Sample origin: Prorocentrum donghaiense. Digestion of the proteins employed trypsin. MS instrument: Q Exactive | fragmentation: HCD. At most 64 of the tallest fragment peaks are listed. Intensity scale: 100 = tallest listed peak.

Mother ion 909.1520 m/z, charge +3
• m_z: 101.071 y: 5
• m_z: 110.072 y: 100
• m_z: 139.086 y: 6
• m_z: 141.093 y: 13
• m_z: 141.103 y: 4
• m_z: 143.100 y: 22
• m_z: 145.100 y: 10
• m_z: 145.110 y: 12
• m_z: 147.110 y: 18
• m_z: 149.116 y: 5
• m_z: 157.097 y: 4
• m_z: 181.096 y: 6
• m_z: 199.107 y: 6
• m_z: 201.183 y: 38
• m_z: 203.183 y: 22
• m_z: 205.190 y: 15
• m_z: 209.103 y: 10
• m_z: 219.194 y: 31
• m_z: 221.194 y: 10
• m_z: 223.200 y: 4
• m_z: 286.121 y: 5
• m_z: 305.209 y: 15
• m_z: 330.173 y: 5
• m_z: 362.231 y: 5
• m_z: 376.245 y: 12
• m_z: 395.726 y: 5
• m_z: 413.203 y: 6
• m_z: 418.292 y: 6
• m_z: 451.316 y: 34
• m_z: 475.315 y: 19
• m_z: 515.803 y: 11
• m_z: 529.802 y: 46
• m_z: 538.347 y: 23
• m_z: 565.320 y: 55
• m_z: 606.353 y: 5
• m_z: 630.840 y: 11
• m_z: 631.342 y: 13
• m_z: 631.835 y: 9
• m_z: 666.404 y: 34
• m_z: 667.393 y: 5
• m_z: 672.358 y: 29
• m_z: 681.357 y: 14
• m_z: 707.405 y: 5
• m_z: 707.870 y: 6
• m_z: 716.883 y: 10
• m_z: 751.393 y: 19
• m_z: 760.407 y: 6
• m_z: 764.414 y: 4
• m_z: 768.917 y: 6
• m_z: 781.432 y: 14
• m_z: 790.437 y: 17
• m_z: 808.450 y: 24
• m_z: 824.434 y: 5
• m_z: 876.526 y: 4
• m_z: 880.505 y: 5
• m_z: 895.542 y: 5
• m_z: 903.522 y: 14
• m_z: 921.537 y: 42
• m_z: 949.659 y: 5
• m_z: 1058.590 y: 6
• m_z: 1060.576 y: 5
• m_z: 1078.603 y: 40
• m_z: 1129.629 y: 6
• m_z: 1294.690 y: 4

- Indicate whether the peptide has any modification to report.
  Yes, the peptide has an iTRAQ 8-plex tag on the N-terminus and an iTRAQ 8-plex tag on K21.

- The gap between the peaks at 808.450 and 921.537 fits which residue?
  The two peaks differ by 113.087; this matches leucine or isoleucine (L/I), residue mass 113.084.

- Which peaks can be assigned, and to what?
  imm. Q (101.071), imm. H (110.072), internal PT-18 (181.096), internal PT (199.107), internal HA (209.103), whole tag (305.209), b1 (362.231), internal PTVD (413.203), y1 (451.316), b2 (475.315), b7^2 (529.802), y2 (538.347), b8^2 (565.320), b3 (606.353), b9^2 (630.840), b9^2 13C (631.342), y4 (666.404), b10-18^2 (672.358), b10^2 (681.357), b4 (707.405), b11-18^2 (707.870), b11^2 (716.883), b12-18^2 (751.393), b12^2 (760.407), y5-17 (764.414), y5 (781.432), b5-18 (790.437), b5 (808.450), b13^2 (824.434), y6 (880.505), b6-18 (903.522), b6 (921.537), b7 (1058.590), y8-18 (1060.576), y8 (1078.603), b8 (1129.629)

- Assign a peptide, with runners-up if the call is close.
  [+304.2054]-GLMTTIHAMTASQPTVDGASK[+304.2054], probability 98%